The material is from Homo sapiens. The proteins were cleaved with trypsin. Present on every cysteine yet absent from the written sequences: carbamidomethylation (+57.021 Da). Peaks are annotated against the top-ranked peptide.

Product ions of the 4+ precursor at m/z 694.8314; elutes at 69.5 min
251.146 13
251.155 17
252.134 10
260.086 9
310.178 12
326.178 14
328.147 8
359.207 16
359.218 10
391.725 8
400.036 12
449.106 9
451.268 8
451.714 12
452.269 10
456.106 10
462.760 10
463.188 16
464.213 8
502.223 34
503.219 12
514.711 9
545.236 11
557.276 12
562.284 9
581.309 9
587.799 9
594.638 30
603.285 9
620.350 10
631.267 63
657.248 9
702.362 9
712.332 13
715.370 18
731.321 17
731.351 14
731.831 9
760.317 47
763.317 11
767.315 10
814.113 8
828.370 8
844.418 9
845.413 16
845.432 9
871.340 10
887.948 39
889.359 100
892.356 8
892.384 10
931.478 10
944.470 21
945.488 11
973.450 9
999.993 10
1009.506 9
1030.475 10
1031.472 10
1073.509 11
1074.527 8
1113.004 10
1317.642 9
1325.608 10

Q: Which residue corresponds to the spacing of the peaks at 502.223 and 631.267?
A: The separation is 129.044, consistent with glutamate (E) at residue mass 129.043.

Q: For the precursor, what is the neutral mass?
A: It comes to 2775.296 Da, via (m/z − 1.00728) × 4.

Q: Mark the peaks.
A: b7 at 889.359 | b5 at 631.267 | b6 at 760.317 | y14²⁺ at 887.948 | b4 at 502.223 | y15²⁺ at 944.470 | y5 at 715.370 | y11²⁺ at 731.351 | y2 at 310.178 | b9²⁺ at 545.236 | y17²⁺ at 1073.509 | b18²⁺ at 1113.004 | b7-H2O at 871.340 | y16-H2O²⁺ at 999.993 | b17²⁺ at 1031.472 | y8 at 1030.475 | y7 at 973.450 | y6 at 844.418 | int. SLIH at 451.268

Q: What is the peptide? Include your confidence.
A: DRTEEEEISLIHFFGEEYLEYK
How sure: firm

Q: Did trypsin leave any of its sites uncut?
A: n = 1; after R2.

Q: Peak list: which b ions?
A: b4, b5, b6, b7, b9, b17 and b18.